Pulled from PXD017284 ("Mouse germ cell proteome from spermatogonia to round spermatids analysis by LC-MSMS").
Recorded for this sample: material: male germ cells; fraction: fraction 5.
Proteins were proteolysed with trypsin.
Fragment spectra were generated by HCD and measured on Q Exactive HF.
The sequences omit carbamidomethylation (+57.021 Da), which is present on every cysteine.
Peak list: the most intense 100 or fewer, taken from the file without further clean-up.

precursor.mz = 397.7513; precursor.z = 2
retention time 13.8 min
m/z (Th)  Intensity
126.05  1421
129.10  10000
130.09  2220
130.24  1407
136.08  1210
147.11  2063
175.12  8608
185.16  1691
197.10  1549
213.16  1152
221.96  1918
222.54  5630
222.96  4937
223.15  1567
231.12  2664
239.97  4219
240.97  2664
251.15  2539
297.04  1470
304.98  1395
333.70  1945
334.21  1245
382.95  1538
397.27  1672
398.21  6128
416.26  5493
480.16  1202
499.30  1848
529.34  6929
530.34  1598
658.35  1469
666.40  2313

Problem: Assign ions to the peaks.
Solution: 175.12 y1 +R, 416.26 y4 +GLA, 529.34 y5 +L, 666.40 y6 +H, 333.70 y6(2+), 334.21 y6(2+) 13C, 530.34 y5 13C

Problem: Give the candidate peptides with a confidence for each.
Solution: KHLGLAR - confident

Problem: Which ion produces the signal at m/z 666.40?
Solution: m/z 666.40 corresponds to y6, i.e. the last 6 residues (HLGLAR), charge 1+.